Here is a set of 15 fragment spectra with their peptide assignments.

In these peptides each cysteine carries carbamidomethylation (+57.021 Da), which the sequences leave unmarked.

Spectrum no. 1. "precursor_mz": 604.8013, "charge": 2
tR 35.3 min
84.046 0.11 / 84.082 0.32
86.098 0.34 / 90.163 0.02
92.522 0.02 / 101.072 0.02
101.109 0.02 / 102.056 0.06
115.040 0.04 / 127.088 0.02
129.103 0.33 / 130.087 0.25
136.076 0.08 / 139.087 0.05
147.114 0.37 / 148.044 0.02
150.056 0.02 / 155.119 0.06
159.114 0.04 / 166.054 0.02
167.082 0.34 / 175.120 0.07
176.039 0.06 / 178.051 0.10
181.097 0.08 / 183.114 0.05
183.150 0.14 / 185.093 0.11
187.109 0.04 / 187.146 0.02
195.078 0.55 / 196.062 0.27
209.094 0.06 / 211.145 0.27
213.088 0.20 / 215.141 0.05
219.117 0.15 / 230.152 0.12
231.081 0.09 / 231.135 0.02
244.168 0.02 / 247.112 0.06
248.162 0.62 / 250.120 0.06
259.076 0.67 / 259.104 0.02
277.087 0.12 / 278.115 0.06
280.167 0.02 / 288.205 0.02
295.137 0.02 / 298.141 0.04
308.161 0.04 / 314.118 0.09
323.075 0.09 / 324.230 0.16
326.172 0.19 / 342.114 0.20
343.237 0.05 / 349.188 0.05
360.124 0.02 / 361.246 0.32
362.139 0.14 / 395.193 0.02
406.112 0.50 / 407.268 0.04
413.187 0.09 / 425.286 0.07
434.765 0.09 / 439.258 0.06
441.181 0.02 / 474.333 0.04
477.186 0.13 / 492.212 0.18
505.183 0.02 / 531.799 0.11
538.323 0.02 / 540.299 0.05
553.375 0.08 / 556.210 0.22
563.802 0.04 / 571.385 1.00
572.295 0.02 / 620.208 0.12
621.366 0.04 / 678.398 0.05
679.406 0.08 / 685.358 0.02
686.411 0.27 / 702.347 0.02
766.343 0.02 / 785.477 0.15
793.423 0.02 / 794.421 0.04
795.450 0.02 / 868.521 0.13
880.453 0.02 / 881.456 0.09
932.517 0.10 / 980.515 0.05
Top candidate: EM[Oxidation]M[Oxidation]VDPLLTK
Conf.: firm
Chemical formula: C51H89N11O18S2
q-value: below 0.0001
What each peak is: y5 (571.385); b2-18 (259.076); y2 (248.162); b3-18 (406.112); y1 (147.114); immonium L/I (86.098); y1-18 (129.103); y3 (361.246); immonium K-17 (84.082); y6 (686.411); internal PL (211.145); y1-17 (130.087); b2-64 (213.088); internal DPL (326.172); internal PLL (324.230); y7 (785.477); internal M[Oxidation]V-28 (219.117); internal M[Oxidation]VD (362.139); internal PL-28 (183.150); y8-64 (868.521); y2-18 (230.152); b5-18 (620.208); b2 (277.087); immonium E-18 (84.046); y8 (932.517); y5-18 (553.375); internal DPLL (439.258); a1 (102.056); internal M[Oxidation]V (247.112); internal LT (215.141); y3-18 (343.237); y4 (474.333); internal LT-28 (187.146); immonium K (101.109); b3-64 (360.124); b4-18 (505.183); y2-17 (231.135)

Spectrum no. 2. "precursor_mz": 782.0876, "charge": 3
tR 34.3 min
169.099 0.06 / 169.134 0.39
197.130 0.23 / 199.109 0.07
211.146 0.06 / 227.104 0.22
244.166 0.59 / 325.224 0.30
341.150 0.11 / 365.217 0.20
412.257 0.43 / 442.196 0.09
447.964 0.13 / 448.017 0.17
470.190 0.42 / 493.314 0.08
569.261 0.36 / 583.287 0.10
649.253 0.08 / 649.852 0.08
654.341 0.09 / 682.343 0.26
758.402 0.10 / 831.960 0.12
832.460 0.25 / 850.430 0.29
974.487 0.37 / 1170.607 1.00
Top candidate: IPENEVPAPVKPVTDSTSAPAPK
Conf.: good
Chemical formula: C104H170N26O35
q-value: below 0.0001
What each peak is: y12 (1170.607); y2 (244.166); y4 (412.257); internal PENE (470.190); internal VP-28 (169.134); y10 (974.487); internal PENEV (569.261); internal PVK (325.224); b8 (850.430); b6 (682.343); y17^2 13C (832.460); internal VP (197.130); internal PE (227.104); internal VPAP (365.217); y17^2 (831.960); internal PEN (341.150); y8 (758.402); y7-17 (654.341); y13^2 (649.852); internal PAPVK (493.314); internal PE-28 (199.109); b2 (211.146); internal PA (169.099)

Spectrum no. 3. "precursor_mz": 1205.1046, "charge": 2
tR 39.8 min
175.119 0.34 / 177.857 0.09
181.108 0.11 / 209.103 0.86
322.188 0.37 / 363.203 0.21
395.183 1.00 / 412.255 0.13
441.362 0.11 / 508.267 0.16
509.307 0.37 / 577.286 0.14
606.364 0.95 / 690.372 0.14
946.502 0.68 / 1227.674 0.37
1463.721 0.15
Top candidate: AHWLSIEGCQPAIPENPPPAPK
Conf.: good
Chemical formula: C109H165N29O31S
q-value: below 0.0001
What each peak is: b3 (395.183); y6 (606.364); b2 (209.103); y9 (946.502); y12 (1227.674); y5 (509.307); internal PPPA (363.203); b4 (508.267); b13 (1463.721); b5-18 (577.286); b6-18 (690.372); y4 (412.255); a2 (181.108)

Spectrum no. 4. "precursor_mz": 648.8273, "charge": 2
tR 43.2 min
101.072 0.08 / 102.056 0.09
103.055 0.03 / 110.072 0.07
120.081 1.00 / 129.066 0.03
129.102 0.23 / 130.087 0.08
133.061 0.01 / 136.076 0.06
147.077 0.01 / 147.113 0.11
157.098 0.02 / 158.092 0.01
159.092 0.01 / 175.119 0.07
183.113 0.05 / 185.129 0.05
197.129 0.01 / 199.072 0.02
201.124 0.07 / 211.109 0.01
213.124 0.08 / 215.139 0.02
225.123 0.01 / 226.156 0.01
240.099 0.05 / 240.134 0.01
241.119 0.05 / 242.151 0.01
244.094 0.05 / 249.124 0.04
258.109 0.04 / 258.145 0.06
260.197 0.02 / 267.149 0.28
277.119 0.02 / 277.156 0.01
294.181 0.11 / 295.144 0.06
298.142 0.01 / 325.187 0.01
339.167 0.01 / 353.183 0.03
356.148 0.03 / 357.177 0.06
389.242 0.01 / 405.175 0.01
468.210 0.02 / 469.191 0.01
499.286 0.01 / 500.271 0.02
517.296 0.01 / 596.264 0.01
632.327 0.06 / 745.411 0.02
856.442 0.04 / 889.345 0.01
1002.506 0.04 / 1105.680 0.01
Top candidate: FFEQLDQIEK
Conf.: firm
Chemical formula: C60H89N13O19
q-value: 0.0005
What each peak is: immonium F (120.081); a2 (267.149); y1-18 (129.102); y1 (147.113); immonium E (102.056); y1-17 (130.087); immonium Q (101.072); b2 (295.144); y2-18 (258.145); y5 (632.327); internal QLD (357.177); internal EQ-18 (240.099); internal DQ (244.094); y8 (1002.506); y7-17 (856.442); internal FE-28 (249.124); internal EQ (258.109); y6 (745.411); y4-17 (500.271); internal FE (277.119); y4 (517.296); y4-18 (499.286); y3 (389.242); internal QL (242.151); internal FEQ (405.175)

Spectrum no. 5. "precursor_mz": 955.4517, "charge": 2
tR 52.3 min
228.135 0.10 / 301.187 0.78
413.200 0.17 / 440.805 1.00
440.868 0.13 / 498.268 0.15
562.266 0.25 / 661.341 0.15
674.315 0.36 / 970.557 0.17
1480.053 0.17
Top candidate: [Gln->pyro-Glu]-QSTLNFDSPLYVGGM[Oxidation]PGK
Conf.: good
Chemical formula: C85H128N20O28S
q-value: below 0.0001
What each peak is: y3 (301.187); b6 (674.315); y6 (562.266); b4 (413.200); y6-64 (498.268); y7 (661.341); internal LN (228.135)

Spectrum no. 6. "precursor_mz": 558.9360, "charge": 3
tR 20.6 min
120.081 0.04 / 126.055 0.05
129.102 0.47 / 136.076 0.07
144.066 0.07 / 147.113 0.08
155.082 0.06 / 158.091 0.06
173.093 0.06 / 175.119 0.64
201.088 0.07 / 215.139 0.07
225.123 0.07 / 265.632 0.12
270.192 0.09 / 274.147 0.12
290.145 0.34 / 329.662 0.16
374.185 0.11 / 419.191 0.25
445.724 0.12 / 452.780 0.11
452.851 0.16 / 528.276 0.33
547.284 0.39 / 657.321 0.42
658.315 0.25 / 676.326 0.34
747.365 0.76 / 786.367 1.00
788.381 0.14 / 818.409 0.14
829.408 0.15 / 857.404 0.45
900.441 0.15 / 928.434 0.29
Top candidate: RLEEEEAAAEKEDR
Conf.: firm
Chemical formula: C67H111N21O29
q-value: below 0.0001
What each peak is: b6 (786.367); y6 (747.365); y1 (175.119); b7 (857.404); b5 (657.321); y4 (547.284); y2 (290.145); y5 (676.326); b4 (528.276); b8 (928.434); y3 (419.191); y5-18 (658.315); y5-18^2 (329.662); a8 (900.441); a7 (829.408); y7 (818.409); y4-17^2 (265.632); y4^2 (274.147); y6^2 (374.185); b2 (270.192); internal EA (201.088); y1-17 (158.091); internal EA-28 (173.093)

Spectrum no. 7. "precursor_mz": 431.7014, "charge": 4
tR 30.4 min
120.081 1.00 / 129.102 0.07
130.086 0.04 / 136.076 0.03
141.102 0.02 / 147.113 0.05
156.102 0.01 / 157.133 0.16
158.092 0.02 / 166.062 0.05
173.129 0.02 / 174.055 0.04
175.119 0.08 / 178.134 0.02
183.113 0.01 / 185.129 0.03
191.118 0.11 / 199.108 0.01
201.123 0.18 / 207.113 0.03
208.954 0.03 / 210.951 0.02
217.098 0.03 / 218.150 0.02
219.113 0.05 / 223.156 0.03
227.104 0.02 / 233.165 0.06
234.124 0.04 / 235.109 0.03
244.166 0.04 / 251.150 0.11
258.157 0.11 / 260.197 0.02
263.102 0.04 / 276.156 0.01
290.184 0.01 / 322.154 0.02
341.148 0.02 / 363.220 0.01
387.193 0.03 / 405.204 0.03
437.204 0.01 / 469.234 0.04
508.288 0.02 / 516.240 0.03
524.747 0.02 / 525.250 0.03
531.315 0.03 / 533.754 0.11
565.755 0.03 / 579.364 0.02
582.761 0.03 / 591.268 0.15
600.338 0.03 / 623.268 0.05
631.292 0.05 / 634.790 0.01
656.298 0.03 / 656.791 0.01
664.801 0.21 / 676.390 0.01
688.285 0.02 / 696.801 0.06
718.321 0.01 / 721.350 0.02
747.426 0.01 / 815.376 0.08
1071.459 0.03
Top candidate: FALFDEQHREEM[Oxidation]R
Conf.: firm
Chemical formula: C74H110N22O24S
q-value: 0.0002
What each peak is: immonium F (120.081); y10-64^2 (664.801); y9-64^2 (591.268); a2 (191.118); y2-64 (258.157); y8-64^2 (533.754); y1 (175.119); y10^2 (696.801); b2 (219.113); y9^2 (623.268); y8^2 (565.755); y4-64 (516.240); y6-64^2 (405.204); y3-18^2 (217.098); y2 (322.154); y1-17 (158.092); y10-17^2 (688.285); y6^2 (437.204)

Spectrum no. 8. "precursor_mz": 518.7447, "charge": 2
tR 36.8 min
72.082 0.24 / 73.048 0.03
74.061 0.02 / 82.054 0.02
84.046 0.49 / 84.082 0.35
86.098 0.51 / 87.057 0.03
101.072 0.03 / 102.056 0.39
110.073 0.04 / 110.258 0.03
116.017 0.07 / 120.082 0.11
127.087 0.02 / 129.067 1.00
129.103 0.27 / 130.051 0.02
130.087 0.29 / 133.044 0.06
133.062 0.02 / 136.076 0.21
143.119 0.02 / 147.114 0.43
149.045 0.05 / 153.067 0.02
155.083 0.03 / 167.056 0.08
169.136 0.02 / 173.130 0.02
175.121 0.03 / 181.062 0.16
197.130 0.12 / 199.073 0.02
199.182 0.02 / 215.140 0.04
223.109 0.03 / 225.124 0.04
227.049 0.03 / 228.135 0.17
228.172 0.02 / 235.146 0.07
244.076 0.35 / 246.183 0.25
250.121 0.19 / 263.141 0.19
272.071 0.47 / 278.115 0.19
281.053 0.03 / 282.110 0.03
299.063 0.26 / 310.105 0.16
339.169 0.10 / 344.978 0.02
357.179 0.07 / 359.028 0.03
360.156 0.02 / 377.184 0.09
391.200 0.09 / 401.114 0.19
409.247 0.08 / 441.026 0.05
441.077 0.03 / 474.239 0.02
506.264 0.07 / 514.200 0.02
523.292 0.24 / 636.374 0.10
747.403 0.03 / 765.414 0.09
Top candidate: [Gln->pyro-Glu]-QCEINYVK
Conf.: firm
Chemical formula: C45H69N11O15S
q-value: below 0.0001
What each peak is: immonium L/I (86.098); a1 (84.046); b2 (272.071); y1 (147.114); immonium E (102.056); immonium K-17 (84.082); a2 (244.076); y1-17 (130.087); y1-18 (129.103); y2 (246.183); y4 (523.292); immonium V (72.082); immonium Y (136.076); internal NY (278.115); b3 (401.114); internal YV (263.141); internal NY-28 (250.121); internal IN (228.135); internal EIN-18 (339.169); y5 (636.374); y6 (765.414); internal NYV (377.184); internal INY (391.200); y3 (409.247); y4-17 (506.264); internal EIN (357.179); internal YV-28 (235.146); immonium C(cam) (133.044); immonium N (87.057); y6-18 (747.403); immonium Q (101.072); b4 (514.200); y2-18 (228.172)

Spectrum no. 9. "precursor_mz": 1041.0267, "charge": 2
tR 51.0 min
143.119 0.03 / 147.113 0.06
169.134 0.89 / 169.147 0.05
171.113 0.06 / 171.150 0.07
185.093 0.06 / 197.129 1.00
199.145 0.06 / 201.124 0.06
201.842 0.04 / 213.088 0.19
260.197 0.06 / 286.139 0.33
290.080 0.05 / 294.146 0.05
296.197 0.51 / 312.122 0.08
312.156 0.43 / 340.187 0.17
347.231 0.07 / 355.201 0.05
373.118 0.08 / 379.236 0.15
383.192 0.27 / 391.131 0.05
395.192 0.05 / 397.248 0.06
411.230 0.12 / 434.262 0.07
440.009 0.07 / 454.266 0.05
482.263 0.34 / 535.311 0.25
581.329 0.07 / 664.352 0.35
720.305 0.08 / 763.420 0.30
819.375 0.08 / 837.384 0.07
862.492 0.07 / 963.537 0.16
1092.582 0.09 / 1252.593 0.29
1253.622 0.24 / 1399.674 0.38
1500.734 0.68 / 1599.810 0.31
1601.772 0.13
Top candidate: VADPVVTFCETVVETSSLK
Conf.: firm
Chemical formula: C91H149N21O32S
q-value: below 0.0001
What each peak is: internal PV (197.129); internal PV-28 (169.134); y13 (1500.734); internal PVV (296.197); internal DPV (312.156); y12 (1399.674); y6 (664.352); b5 (482.263); b3 (286.139); y14 (1599.810); y7 (763.420); b4 (383.192); y5 (535.311); internal DP (213.088); y9 (963.537); y10 (1092.582); internal CET-18 (373.118); b6 (581.329); y4 (434.262); y8 (862.492); internal VV-28 (171.150); y3 (347.231); b2 (171.113); internal VV (199.145); internal DP-28 (185.093); y2 (260.197); internal VT (201.124); internal PVVT (397.248); y1 (147.113); a5 (454.266); internal CET (391.131); internal CE (290.080); a4 (355.201); a2 (143.119)

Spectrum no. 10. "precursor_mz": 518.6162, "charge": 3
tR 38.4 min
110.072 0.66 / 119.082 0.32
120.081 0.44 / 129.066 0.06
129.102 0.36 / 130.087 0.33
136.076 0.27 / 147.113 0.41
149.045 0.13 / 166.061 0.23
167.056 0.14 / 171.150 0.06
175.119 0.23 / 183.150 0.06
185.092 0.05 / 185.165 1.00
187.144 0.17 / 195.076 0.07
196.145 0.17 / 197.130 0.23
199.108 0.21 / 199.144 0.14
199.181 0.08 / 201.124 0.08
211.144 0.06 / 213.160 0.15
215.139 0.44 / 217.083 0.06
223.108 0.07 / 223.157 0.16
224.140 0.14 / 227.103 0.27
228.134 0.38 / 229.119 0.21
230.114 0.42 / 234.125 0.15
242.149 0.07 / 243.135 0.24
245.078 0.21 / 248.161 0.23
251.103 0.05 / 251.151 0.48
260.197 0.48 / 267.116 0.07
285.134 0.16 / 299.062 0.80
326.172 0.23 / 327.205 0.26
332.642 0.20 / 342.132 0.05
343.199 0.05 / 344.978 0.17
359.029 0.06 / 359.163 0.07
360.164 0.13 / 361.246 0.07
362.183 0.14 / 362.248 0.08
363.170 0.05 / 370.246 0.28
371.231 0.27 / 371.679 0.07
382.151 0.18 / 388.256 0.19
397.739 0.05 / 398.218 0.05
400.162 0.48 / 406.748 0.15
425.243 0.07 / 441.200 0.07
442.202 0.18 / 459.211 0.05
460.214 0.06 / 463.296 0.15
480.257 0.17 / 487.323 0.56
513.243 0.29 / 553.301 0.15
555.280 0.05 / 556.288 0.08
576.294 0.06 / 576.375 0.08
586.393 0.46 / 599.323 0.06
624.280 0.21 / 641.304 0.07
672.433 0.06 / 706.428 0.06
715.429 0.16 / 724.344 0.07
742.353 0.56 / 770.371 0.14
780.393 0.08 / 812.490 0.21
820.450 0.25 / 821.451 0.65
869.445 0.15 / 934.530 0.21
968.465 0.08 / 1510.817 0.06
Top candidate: TQIHFDPEVVQIK
Conf.: firm
Chemical formula: C71H112N18O21
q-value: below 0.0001
What each peak is: immonium H (110.072); y4 (487.323); b6 (742.353); y2 (260.197); internal HFD (400.162); y5 (586.393); immonium F (120.081); b2 (230.114); y1 (147.113); y1-18 (129.102); y1-17 (130.087); internal IHFD (513.243); y3-18 (370.246); y3-17 (371.231); internal VVQ (327.205); b3-17 (326.172); y7 (812.490); y3 (388.256); b4 (480.257); y6 (715.429); internal PEVVQ (553.301); y7^2 (406.748); b6^2 (371.679); internal DPEV (441.200); internal PEVV (425.243); b6-18 (724.344); b3 (343.199); internal IHF (398.218); internal DPE (342.132); y7-18^2 (397.739); b6-17^2 (363.170)

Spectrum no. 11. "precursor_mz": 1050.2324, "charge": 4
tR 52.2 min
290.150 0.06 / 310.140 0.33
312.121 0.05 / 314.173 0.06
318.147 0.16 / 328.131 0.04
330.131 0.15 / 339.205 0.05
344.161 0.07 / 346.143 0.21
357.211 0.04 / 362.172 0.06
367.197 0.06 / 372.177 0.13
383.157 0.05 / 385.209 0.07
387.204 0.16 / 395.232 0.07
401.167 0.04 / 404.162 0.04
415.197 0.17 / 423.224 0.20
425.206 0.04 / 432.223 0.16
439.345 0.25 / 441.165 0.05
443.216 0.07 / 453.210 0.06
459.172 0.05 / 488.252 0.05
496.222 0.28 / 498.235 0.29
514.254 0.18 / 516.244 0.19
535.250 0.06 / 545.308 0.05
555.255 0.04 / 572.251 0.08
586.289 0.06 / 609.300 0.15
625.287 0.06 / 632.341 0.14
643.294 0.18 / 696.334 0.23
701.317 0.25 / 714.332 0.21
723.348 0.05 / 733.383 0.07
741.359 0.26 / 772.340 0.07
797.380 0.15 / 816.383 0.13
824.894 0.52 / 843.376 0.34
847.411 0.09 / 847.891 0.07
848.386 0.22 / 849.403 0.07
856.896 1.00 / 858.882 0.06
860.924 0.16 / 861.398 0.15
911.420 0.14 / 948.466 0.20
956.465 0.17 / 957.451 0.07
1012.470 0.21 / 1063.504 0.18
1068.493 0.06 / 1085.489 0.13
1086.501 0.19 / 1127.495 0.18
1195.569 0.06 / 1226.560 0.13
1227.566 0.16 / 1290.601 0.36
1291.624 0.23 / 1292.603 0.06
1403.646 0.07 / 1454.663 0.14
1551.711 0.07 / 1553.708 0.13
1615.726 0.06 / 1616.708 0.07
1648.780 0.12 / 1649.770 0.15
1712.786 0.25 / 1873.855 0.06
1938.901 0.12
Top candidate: EAALEEAELESLDPM[Oxidation]TPGPYTPQPPDLYDTNTSLSM[Oxidation]SR
Conf.: good
Chemical formula: C179H277N43O69S2
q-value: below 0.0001
What each peak is: y15^2 (856.896); y15-64^2 (824.894); b8 (843.376); internal PPD (310.140); y9-17^2 (498.235); y4 (496.222); internal PPDLYD (701.317); y15 (1712.786); y6 (696.334); y15-17^2 (848.386); b7 (714.332); y9 (1012.470); internal PM[Oxidation]T (346.143); internal PPDL (423.224); internal PGPYT (516.244); b6 (643.294); b5 (514.254); y10 (1127.495); y10-64 (1063.504); internal PGPY (415.197); b9 (956.465); y11-64 13C (1227.566); internal GPY (318.147); y4-64 (432.223); y7 (797.380); internal EEA (330.131); y15-64 13C (1649.770); y5 (609.300); y8 (911.420); internal LEE (372.177); b10 (1085.489); y11-64 (1226.560); y15-64 (1648.780); y15-18^2 (847.891); internal ALEE (443.216); b4 (385.209); y7-64 (733.383); internal PYT-18 (344.161); y12 (1403.646); internal ALE (314.173); internal PYT (362.172); internal PQPPD (535.250); internal PPDLY (586.289); b4-18 (367.197); y14 (1615.726); b6-18 (625.287); internal EEA-18 (312.121); y5-64 (545.308); internal EEAE (459.172); y10-18^2 (555.255); a4 (357.211); internal PM[Oxidation]T-18 (328.131)

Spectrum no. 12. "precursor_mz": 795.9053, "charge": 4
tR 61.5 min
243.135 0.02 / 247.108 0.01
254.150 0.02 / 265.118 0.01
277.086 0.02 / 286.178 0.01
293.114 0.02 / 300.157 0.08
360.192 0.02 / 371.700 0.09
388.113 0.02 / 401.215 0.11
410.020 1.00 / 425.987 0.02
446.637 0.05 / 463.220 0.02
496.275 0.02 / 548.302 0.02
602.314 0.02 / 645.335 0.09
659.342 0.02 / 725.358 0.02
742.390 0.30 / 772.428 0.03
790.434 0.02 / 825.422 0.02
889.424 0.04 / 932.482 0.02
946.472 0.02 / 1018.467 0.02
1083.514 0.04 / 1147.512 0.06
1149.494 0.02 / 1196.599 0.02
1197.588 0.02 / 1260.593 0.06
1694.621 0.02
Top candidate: AVEYLTLSSVASTDVLATVLEEM[Oxidation]PPFPER
Conf.: good
Chemical formula: C142H226N32O48S
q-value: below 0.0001
What each peak is: y6 (742.390); y3 (401.215); y6^2 (371.700); y5 (645.335); b3 (300.157); y10 (1260.593); y9 (1147.512); y9-64 (1083.514); y7 (889.424); b7-18 (772.428); y7-64 (825.422); y10-64 (1196.599); y6-17 (725.358); b7 (790.434); b6-18 (659.342); y8 (1018.467); b4 (463.220); internal LAT (286.178)

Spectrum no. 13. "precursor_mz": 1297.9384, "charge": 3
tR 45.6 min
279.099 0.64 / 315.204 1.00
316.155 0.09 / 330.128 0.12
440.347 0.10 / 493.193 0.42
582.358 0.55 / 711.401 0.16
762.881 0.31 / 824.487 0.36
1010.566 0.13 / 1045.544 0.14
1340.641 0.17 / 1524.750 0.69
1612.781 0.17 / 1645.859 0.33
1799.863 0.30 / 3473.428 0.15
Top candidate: YDVDLSLTTQDTEHDM[Oxidation]VISTSPSGGSEADIEGPLPAK
Conf.: good
Chemical formula: C164H259N41O66S
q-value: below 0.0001
What each peak is: y3 (315.204); y16 (1524.750); b2 (279.099); y6 (582.358); b4 (493.193); y8 (824.487); y16^2 (762.881); y19 (1799.863); y7 (711.401); y10 (1010.566); internal DVD (330.128)

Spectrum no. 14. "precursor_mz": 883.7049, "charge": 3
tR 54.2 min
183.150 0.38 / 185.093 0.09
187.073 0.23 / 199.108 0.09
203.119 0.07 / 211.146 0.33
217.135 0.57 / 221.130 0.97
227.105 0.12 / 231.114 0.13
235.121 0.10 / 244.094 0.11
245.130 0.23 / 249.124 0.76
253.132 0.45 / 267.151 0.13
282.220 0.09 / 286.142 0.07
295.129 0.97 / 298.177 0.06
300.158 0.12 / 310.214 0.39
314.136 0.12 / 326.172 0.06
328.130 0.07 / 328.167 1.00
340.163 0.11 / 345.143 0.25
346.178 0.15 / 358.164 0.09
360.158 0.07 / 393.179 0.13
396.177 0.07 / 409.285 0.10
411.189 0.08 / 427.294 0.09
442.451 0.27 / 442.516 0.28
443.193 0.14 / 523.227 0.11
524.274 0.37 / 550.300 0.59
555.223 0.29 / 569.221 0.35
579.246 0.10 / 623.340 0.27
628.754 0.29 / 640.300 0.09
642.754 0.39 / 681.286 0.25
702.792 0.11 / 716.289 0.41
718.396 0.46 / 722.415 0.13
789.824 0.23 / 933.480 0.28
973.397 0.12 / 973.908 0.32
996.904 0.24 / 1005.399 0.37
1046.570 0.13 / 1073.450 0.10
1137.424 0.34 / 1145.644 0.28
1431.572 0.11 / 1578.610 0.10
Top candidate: DALEDHM[Oxidation]DGHFFFSTQDPFTFE
Conf.: good
Chemical formula: C120H157N27O40S
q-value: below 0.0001
What each peak is: internal PFT-18 (328.167); y2 (295.129); b12^2 (716.289); b11^2 (642.754); b17^2 (1005.399); b10^2 (569.221); b10 (1137.424); internal TQD (345.143); b6 (681.286); b17-17^2 (996.904); b13^2 (789.824); b2 (187.073); internal PFT (346.178); b3 (300.158); b12 (1431.572); y5 (640.300); internal LED (358.164); b4-18 (411.189); internal DPF (360.158); y3 (396.177)

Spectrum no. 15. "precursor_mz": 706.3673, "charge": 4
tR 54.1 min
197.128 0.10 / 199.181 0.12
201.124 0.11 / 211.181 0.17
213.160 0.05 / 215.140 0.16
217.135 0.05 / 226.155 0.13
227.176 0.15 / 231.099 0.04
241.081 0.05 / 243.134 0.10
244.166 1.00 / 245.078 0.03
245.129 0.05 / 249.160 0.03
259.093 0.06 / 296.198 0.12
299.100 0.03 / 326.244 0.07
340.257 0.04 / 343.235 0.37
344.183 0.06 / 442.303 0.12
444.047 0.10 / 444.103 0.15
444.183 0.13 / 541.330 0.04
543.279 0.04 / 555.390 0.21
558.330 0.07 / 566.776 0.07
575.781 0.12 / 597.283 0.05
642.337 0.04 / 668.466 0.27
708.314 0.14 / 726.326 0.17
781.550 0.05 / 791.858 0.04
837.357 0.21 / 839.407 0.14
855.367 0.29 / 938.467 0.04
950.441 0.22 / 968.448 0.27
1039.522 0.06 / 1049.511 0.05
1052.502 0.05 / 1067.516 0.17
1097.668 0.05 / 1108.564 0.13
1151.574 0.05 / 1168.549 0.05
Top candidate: EPRPMDELVTLEEADGGSDILLVVPK
Conf.: good
Chemical formula: C123H204N30O43S
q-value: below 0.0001
What each peak is: y2 (244.166); y3 (343.235); b7 (855.367); y6 (668.466); b8 (968.448); b8-18 (950.441); y5 (555.390); b7-18 (837.357); b9 (1067.516); b6 (726.326); internal TL (215.140); internal IL (227.176); b6-18 (708.314); y2-18 (226.155); internal IL-28 (199.181); internal VVP (296.198); b10-18^2 (575.781); y4 (442.303); internal VT (201.124); internal EL (243.134); internal VP (197.128); internal LLV (326.244); internal TLE (344.183); a9 (1039.522); internal EE (259.093); b9-18 (1049.511); internal LV (213.160); y7 (781.550); internal PRPMD (597.283); b10 (1168.549); internal EE-18 (241.081); y11 (1097.668); internal EE-28 (231.099); internal DE (245.078)

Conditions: The biological material was derived from Homo sapiens. The study asks which proteins interact with the autophagy receptor CALCOCO1 and how it mediates ER-phagy. EGFP-CALCOCO1 was immunoprecipitated from stably expressing HEK293 cells and bound proteins were identified by mass spectrometry, filtered against a GFP control pull-down. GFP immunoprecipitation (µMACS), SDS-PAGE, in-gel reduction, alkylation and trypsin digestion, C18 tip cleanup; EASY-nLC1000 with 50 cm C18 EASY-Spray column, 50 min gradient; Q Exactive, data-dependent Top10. Conditions of this sample: strain: Flp-In T-REx HEK293; material: cell lysate; genotype: stable expression of EGFP-CALCOCO1; treatment: bait: EGFP-CALCOCO1; extract: GFP immunoprecipitate. The peptides result from digestion with trypsin. The spectra come from Q Exactive, and fragmentation was by HCD.